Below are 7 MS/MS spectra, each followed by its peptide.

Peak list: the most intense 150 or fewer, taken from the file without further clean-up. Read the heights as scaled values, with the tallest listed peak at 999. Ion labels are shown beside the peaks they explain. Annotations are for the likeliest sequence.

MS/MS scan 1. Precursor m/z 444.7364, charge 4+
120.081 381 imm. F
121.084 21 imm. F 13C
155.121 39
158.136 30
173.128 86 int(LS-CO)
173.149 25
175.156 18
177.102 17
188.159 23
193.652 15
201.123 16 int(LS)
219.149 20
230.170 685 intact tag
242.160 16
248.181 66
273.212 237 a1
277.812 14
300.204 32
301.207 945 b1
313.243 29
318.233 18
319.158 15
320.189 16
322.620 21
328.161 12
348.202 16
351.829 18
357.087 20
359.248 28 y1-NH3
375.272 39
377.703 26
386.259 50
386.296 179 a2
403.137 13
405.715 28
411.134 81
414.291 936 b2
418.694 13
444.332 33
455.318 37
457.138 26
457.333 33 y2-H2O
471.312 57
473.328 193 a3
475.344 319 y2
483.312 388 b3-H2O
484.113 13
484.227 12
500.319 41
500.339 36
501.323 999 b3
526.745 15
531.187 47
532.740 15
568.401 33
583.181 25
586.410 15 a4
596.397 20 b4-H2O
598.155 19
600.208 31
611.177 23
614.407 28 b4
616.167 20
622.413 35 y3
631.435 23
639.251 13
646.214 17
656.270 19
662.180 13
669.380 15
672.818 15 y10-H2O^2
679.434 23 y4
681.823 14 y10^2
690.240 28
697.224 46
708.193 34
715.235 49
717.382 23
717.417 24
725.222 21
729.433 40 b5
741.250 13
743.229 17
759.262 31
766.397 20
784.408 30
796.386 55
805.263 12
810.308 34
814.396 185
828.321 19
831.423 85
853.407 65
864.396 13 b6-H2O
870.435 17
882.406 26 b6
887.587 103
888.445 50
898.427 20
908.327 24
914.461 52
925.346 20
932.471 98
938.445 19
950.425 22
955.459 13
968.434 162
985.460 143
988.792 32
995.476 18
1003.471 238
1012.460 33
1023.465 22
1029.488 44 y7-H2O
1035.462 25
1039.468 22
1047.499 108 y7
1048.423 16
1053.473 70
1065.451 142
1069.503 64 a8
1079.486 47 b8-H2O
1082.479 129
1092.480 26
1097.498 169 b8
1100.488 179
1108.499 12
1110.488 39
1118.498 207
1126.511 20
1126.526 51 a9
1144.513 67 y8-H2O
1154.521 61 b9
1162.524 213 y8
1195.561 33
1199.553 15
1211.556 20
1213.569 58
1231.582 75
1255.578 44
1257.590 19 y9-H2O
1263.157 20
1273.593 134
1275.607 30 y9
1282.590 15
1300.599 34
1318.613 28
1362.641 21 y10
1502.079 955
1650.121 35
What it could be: {"(+229.16)-ALSLDDTNGFVK(+229.16) + a calcium ion in place of two protons (+37.947 Da) (site open)": "90%"}
Neutral mass: 1774.916 Da

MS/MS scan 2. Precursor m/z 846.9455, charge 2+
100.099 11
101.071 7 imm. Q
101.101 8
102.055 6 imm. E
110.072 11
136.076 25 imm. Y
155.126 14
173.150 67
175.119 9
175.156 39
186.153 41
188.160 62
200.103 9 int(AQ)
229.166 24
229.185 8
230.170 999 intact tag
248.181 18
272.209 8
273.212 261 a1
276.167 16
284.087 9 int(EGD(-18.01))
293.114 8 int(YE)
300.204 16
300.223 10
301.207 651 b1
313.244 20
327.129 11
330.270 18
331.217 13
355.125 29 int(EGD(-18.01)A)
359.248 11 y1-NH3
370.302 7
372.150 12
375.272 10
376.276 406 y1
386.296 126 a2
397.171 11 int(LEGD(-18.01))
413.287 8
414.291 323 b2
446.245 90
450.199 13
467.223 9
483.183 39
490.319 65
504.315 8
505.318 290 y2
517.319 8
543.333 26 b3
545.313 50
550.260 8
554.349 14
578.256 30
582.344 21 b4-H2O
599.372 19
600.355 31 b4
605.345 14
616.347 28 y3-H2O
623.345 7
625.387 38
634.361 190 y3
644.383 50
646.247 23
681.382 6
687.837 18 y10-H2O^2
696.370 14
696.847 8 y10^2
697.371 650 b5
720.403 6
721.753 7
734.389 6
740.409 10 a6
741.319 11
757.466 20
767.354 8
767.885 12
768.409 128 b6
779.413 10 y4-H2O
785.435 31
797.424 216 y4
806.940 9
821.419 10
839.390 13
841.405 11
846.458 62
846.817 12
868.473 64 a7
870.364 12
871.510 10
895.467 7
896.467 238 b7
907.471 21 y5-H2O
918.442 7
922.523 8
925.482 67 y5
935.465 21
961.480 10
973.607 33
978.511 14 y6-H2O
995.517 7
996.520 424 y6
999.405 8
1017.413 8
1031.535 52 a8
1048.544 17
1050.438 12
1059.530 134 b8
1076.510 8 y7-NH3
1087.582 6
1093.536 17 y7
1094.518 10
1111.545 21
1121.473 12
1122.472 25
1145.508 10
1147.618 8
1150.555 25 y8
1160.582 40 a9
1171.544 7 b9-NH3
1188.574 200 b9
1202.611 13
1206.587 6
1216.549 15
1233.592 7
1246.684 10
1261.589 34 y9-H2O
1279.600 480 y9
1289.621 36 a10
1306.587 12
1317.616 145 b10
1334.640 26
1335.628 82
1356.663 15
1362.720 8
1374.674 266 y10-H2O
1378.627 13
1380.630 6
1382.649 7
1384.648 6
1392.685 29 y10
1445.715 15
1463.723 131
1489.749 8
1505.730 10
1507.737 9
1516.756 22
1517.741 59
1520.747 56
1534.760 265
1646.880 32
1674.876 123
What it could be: {"(+229.16)-ALEGD(-18.01)AQYEEK(+229.16)": "85%"}
Precursor error: -0.5 ppm
Cleavages seen: 10 of 10
Neutral mass: 1691.876 Da

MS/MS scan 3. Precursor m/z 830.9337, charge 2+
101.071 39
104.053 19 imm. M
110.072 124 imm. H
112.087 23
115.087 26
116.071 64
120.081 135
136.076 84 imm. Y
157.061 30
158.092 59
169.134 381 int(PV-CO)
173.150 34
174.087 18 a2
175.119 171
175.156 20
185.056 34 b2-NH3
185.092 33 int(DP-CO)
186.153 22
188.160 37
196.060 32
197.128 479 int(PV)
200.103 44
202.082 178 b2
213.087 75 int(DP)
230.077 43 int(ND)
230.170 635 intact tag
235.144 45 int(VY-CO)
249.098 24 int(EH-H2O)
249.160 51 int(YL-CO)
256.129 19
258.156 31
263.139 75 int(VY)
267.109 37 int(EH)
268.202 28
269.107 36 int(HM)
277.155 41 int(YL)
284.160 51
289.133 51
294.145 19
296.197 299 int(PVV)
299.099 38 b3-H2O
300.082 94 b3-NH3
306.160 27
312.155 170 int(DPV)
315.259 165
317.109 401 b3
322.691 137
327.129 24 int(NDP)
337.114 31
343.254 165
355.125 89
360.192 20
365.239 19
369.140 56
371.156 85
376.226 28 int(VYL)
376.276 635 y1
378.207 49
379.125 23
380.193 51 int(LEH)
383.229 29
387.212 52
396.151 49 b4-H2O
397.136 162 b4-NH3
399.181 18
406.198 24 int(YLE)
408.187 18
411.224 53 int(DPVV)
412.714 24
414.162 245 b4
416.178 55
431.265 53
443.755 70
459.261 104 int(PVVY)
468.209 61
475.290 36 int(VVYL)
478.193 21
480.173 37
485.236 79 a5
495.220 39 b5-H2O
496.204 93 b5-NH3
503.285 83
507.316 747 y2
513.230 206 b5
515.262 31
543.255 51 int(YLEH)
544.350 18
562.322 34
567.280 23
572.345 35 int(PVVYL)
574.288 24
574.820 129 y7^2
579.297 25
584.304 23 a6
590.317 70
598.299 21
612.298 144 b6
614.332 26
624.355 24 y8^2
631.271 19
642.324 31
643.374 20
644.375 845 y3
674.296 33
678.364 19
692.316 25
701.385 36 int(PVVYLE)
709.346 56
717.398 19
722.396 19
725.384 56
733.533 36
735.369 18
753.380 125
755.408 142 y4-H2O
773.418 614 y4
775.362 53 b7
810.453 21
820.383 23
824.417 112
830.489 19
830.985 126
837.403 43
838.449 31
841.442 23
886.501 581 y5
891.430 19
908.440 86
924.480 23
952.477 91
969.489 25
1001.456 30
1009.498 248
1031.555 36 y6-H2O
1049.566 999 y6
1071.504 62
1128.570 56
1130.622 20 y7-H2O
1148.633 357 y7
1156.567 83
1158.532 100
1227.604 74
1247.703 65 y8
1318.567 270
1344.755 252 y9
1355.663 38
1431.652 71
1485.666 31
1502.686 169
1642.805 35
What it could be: {"SNDPVVYLEHMK(+229.16)": "99%"}
Precursor error: +2.1 ppm
Cleavages seen: 10 of 11
Neutral mass: 1659.853 Da

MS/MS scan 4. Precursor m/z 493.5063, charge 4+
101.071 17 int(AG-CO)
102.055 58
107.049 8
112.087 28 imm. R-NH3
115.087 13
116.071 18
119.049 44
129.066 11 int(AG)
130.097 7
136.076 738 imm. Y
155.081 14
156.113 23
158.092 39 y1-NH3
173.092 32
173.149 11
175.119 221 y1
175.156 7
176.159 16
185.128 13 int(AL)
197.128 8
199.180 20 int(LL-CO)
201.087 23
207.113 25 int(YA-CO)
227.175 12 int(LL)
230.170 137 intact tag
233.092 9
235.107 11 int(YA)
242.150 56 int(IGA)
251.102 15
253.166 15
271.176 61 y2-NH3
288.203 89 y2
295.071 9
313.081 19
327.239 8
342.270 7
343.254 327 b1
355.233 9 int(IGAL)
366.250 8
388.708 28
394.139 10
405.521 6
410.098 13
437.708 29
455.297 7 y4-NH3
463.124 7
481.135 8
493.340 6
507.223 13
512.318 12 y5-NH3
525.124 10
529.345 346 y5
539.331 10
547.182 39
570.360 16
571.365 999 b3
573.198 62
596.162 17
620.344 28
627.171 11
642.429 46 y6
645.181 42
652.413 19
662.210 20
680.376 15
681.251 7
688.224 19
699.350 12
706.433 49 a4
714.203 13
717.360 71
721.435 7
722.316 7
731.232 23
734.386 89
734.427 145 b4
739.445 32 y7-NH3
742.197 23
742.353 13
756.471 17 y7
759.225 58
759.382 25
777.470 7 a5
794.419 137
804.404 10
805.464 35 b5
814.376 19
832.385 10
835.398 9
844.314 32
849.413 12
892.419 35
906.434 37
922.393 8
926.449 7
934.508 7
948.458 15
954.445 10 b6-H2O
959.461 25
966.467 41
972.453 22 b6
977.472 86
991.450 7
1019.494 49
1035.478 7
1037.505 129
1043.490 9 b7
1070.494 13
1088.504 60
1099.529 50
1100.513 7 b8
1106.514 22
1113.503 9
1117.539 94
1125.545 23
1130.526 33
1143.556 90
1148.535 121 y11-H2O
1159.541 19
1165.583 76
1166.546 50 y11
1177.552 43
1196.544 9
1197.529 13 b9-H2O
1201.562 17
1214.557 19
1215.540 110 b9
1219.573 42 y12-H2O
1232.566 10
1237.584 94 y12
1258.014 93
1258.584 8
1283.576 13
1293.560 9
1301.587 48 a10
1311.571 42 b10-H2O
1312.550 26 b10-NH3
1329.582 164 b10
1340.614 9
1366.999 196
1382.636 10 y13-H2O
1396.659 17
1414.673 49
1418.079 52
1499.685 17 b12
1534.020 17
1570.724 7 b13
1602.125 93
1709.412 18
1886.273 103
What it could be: {"(+229.16)-LLDYAEAGDNIGALLR plus a calcium ion in place of two protons (+37.947 Da), site not determined": "90%"}
Neutral mass: 1969.996 Da

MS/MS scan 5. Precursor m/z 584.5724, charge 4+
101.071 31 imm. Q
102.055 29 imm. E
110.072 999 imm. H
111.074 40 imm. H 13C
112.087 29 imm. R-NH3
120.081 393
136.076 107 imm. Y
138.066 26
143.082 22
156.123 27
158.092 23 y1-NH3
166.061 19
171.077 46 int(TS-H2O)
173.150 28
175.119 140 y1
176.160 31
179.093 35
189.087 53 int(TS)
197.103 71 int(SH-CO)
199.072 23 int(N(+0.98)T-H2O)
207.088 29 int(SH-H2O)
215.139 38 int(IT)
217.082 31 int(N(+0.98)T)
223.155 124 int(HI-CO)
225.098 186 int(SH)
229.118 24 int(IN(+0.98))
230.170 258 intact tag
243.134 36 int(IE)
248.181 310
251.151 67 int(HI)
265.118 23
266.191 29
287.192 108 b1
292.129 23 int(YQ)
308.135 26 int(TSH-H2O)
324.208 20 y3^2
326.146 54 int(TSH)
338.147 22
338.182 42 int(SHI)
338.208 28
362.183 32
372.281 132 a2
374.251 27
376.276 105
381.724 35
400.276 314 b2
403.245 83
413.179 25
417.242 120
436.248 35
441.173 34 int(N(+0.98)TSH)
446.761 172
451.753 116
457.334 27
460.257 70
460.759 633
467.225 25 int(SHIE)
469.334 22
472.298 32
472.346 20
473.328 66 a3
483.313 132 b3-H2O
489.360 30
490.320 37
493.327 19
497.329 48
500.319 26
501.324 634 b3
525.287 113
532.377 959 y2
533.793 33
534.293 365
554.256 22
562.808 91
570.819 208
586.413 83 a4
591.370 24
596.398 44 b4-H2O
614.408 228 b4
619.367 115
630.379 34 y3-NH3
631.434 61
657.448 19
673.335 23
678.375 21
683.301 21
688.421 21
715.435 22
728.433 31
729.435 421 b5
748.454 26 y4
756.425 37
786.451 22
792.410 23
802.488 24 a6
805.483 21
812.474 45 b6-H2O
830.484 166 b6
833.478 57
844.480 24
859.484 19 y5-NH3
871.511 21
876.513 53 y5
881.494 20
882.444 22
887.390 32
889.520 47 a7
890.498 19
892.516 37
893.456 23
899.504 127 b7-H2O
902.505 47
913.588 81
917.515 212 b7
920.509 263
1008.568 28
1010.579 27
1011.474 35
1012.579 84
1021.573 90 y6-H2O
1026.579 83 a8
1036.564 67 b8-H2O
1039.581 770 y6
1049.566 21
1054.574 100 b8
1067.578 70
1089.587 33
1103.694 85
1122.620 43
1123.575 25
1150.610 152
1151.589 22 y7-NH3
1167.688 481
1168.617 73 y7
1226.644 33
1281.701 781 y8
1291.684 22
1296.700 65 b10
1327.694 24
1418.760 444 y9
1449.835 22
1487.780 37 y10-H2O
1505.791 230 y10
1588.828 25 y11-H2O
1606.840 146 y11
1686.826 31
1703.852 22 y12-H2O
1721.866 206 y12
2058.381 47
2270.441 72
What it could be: {"(+229.16)-GITIN(+0.98)TSHIEYQTDK(+229.16)R": "99%"}
Precursor error: +0.8 ppm
Cleavages seen: 15 of 15
Neutral mass: 2334.260 Da

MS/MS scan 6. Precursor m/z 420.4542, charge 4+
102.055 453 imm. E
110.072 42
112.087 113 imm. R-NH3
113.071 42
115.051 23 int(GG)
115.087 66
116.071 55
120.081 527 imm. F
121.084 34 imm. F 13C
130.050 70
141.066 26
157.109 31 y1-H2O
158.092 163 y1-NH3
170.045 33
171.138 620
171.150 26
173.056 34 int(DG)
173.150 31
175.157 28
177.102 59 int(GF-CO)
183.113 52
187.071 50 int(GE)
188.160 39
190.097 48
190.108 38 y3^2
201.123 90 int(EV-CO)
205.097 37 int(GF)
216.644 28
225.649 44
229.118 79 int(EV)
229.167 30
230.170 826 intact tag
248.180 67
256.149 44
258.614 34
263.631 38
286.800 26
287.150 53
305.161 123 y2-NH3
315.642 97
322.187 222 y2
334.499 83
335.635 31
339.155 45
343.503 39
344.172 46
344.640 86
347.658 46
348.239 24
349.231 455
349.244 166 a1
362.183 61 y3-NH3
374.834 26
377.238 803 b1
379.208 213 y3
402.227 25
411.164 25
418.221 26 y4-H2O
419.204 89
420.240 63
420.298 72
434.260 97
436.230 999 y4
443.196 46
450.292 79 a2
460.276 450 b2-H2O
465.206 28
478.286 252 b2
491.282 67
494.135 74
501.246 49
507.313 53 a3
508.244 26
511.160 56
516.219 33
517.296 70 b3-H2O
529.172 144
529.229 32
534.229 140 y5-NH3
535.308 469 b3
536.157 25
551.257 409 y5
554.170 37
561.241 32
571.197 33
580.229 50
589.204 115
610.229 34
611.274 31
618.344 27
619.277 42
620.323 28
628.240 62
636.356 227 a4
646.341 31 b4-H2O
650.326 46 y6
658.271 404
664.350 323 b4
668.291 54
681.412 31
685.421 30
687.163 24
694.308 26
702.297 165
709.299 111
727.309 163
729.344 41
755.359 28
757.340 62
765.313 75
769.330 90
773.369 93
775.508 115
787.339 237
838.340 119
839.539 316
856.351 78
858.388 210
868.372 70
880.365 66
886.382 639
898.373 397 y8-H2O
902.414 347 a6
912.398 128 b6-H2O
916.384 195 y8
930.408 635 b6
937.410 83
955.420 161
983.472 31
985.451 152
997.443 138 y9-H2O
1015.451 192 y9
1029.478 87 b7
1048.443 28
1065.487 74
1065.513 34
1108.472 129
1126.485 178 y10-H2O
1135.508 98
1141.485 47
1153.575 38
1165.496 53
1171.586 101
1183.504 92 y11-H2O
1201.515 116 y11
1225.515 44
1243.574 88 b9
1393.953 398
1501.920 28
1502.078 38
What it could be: {"(+229.16)-FTGEVEVVDGGFR with a calcium ion in place of two protons (+37.947 Da); the site is not settled": "90%"}
Neutral mass: 1677.788 Da

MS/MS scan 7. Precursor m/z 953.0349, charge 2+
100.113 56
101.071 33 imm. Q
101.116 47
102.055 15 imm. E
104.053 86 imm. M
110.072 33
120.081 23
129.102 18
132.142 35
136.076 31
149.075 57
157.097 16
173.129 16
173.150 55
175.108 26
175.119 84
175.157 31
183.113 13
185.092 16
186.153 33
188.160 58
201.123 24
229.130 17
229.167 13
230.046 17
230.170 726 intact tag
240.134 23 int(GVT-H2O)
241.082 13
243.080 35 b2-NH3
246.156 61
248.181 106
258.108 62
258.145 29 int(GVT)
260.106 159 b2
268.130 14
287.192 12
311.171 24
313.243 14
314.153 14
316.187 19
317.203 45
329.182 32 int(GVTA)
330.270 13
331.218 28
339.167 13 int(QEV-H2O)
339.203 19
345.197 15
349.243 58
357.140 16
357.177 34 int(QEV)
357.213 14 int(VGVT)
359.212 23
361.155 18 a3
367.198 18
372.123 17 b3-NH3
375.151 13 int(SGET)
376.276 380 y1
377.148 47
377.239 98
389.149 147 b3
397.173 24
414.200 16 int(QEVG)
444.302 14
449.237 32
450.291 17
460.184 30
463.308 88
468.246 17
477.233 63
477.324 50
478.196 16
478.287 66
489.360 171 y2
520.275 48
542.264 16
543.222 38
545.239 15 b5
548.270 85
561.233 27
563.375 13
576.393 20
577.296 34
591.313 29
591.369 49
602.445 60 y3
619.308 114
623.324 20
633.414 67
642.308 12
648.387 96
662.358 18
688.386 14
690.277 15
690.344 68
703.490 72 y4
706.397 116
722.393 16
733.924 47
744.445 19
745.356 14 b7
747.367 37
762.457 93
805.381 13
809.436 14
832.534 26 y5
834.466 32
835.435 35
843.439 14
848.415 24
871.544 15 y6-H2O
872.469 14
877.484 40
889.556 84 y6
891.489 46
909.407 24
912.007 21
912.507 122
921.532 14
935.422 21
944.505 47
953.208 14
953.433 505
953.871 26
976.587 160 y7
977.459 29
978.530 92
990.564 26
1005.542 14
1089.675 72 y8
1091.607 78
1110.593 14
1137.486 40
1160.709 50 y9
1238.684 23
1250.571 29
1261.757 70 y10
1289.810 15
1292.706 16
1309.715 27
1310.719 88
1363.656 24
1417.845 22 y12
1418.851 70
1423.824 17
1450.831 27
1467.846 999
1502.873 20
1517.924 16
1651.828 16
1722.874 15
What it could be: {"MQEVGVTAISGETIIK(+229.16)": "99%"}
Precursor error: +3.2 ppm
Cleavages seen: 14 of 15
Neutral mass: 1904.055 Da

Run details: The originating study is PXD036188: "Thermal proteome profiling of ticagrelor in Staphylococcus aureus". In terms of species, the sample is from Staphylococcus aureus. Digestion enzyme: trypsin. Data were collected on Q Exactive.